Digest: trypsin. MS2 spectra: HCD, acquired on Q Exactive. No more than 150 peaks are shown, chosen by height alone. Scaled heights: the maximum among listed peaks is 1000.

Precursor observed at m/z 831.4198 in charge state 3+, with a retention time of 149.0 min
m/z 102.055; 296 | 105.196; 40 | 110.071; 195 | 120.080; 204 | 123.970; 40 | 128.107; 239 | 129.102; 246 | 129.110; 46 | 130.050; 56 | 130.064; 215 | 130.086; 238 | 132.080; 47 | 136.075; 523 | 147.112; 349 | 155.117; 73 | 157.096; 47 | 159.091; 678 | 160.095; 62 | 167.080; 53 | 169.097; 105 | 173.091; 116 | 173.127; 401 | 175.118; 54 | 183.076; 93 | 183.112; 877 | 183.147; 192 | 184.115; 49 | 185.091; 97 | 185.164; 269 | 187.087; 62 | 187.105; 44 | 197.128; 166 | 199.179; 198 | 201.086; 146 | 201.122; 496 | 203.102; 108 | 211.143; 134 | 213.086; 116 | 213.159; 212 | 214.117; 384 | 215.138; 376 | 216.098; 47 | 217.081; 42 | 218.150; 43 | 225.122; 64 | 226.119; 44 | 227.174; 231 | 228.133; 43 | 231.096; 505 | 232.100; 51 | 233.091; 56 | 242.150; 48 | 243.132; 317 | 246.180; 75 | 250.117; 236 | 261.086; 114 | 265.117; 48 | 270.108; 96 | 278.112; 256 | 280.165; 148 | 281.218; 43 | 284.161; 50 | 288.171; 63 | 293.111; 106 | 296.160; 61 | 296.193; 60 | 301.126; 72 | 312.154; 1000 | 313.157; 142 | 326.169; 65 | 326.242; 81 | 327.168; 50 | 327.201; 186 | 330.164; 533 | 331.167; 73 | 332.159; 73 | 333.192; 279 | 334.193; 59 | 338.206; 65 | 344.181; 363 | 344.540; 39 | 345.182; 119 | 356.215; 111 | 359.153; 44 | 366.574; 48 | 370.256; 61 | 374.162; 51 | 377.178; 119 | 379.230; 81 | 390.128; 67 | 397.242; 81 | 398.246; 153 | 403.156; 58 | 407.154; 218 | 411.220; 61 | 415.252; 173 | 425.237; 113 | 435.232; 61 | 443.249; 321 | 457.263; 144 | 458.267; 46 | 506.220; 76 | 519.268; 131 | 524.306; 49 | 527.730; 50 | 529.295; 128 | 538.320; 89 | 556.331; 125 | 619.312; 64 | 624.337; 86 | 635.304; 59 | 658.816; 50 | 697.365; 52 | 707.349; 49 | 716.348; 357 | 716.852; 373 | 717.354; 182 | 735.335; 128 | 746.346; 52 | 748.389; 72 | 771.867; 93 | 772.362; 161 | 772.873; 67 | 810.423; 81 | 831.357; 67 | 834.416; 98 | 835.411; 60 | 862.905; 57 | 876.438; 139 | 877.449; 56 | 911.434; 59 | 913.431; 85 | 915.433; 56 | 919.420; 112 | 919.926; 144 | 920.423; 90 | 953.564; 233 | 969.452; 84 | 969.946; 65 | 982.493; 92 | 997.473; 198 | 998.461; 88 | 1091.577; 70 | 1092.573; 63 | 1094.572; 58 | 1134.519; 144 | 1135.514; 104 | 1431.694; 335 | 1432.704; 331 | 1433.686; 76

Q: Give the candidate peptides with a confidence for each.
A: VTEILVNYEPSLHYVSEWWK (confident)

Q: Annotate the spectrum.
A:
  312.15 b3-H2O
  183.11 b2-H2O
  159.09 immonium W
  330.16 b3
  136.08 immonium Y
  231.10 int(TE)
  201.12 b2
  173.13 a2
  214.12 int(VN)
  215.14 int(EI-CO)
  716.85 y11^2 isotope
  344.18 int(TEI)
  716.35 y11^2
  147.11 y1
  1431.69 y11
  1432.70 y11 isotope
  443.25 b4
  243.13 int(EI)
  102.06 immonium E
  333.19 y2
  185.16 int(LV-CO)
  278.11 int(NY)
  129.10 y1-H2O
  130.09 y1-NH3
  250.12 int(NY-CO)
  227.17 int(IL)
  407.15 int(NYE)
  213.16 int(LV)
  199.18 int(IL-CO)
  997.47 y7
  110.07 immonium H
  327.20 int(LVN)
  717.35 y11^2 2nd isotope
  415.25 a4
  772.36 y12-NH3^2
  457.26 int(TEIL)
  919.93 y14^2 isotope
  1134.52 y8
  313.16 b3-H2O isotope
  519.27 y3
  735.34 y5
  556.33 b5
  377.18 int(VNY)
  345.18 int(TEI) isotope
  213.09 int(TE-H2O)
  425.24 b4-H2O
  919.42 y14^2
  356.22 int(EIL)
  203.10 int(TE-CO)
  293.11 int(YE)
  169.10 int(VS-H2O)
  1135.51 y8 isotope
  834.42 y6
  185.09 int(PS)
  771.87 y12-H2O^2
  920.42 y14^2 2nd isotope
  538.32 b5-H2O
  326.24 int(ILV)
  506.22 int(VNYE)
  331.17 b3 isotope
  748.39 b13^2
  301.13 int(HY)
  326.17 int(TEI-H2O)
  338.21 int(EIL-H2O)
  225.12 int(EI-H2O)
  160.10 immonium W isotope
  435.23 int(PSLH)
  334.19 y2 isotope
  403.16 int(SEW)
  167.08 int(PS-H2O)
  697.37 int(PSLHYV)
  232.10 int(TE) isotope
  658.82 y10-H2O^2
  707.35 y11-H2O^2
  184.12 b2-H2O isotope
  265.12 int(YE-CO)
  157.10 int(PS-CO)
  458.27 int(TEIL) isotope
  187.11 int(VS)
  217.08 int(SE)

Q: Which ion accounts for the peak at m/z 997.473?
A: The signal at m/z 997.473 corresponds to y7, namely the last 7 residues (YVSEWWK), charge 1+.

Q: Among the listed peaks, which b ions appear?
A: b2, b3, b4, b5 and b13.